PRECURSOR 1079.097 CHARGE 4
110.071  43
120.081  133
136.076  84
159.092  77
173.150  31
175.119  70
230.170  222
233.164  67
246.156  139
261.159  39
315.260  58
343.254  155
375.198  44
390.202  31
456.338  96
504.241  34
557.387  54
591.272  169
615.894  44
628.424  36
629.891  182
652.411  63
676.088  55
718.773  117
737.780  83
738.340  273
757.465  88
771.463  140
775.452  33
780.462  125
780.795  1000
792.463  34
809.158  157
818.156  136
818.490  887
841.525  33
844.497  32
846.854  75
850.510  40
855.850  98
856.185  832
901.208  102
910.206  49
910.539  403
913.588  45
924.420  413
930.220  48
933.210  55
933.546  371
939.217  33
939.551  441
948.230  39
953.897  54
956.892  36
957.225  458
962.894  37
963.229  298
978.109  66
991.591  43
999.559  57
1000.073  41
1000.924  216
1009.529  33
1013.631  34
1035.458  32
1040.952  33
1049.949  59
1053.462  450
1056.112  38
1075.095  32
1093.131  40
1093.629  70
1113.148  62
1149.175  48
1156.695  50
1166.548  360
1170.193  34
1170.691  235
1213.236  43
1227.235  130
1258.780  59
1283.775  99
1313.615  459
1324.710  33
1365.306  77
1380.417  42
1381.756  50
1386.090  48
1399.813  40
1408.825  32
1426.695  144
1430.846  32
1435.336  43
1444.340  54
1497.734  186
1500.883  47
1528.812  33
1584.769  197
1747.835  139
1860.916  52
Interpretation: (tmt)-IITAESGK(tmt)PLK(tmt)EAQGEILYSALFLEWFSEEAR (secure)
Chemical formula: C191[13C]12H317N42[15N]3O57 | Monoisotopic mass: 4312.3604 Da | Intensity explained: 76% | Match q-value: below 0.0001 | Protein match: Succinate-semialdehyde dehydrogenase, mitochondrial (Aldh5a1, Q8BWF0) | Protein's organism: Mus musculus | Order taken from the database: G7-K8, P9-K11
Matched peaks: 120.081: imm F, 136.076: imm Y, 159.092: imm W, 175.119: y1+, 230.170: tag ion, 233.164: internal-LF-CO, 246.156: y2+, 261.159: internal-LF, 315.260: a1+, 343.254: b1+, 375.198: y3+, 390.202: internal-FLE, 456.338: b2+, 504.241: y4+, 557.387: b3+, 591.272: y5+, 628.424: b4+, 629.891: b8++, 652.411: b12+++, 676.088: b13+++, 718.773: b14+++, 737.780: b15+++, 738.340: y6+, 757.465: b5+, 780.795: b16+++, 818.490: b17+++, 844.497: b6+, 856.185: b18+++, 910.539: b19+++, 913.588: b11++, 924.420: y7+, 939.551: b20+++, 963.229: b21+++, 978.109: b12++, 1000.924: b22+++, 1013.631: b13++, 1035.458: y8-H2O+, 1049.949: b23+++, 1053.462: y8+, 1166.548: y9+, 1170.691: b16++, 1227.235: b17++, 1258.780: b8+, 1283.775: b18++, 1313.615: y10+, 1365.306: b19++, 1380.417: b31+++, 1399.813: b20-H2O++, 1408.825: b20++, 1426.695: y11+, 1435.336: b21-H2O++, 1444.340: b21++, 1497.734: y12+, 1500.883: b22++, 1584.769: y13+, 1747.835: y14+, 1860.916: y15+

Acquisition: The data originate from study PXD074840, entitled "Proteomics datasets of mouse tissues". Organism of origin: Mus musculus. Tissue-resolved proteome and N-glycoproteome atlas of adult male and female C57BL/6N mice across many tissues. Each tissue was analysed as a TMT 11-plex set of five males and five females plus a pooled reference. Sample conditions: strain: C57BL/6N; sex: male and female mixed in TMT set. The sample was digested using trypsin. Instrument = Orbitrap Exploris 240; fragmentation = HCD.